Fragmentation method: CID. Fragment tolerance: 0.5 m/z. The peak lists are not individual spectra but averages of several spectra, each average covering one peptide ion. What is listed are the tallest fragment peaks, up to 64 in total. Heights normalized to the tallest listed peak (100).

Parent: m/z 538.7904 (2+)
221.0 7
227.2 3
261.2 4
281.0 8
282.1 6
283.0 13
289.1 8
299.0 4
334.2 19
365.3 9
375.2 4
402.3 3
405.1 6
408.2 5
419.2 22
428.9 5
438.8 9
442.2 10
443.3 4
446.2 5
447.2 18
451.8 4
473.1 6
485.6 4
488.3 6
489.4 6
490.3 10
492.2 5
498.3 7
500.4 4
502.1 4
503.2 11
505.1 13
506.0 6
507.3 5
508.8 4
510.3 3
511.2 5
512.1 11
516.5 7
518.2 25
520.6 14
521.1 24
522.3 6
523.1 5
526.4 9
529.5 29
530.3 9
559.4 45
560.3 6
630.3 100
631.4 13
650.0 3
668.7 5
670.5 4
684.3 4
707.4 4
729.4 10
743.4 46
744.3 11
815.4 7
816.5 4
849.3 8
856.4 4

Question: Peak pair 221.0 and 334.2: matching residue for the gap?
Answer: The gap amounts to 113.2; the matching residue is leucine or isoleucine (L/I) at residue mass 113.1.

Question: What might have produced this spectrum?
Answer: YGLIAPNGSGK
P(correct): 0.99

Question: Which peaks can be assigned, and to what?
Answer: 221.0 (b2); 334.2 (b3); 419.2 (a4); 447.2 (b4); 490.3 (a5); 518.2 (b5); 559.4 (y6); 560.3 (y6+i); 630.3 (y7); 631.4 (y7+i); 729.4 (b7); 743.4 (y8); 744.3 (y8+i)

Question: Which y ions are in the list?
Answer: y6, y7 and y8.

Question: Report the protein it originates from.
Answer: Uncharacterized ABC transporter ATP-binding protein C825.01 (SPCC825.01, Q9USH9), residues 304 to 314.

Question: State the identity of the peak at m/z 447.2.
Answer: What appears at m/z 447.2 is b4, namely the first 4 residues (YGLI), charge 1+.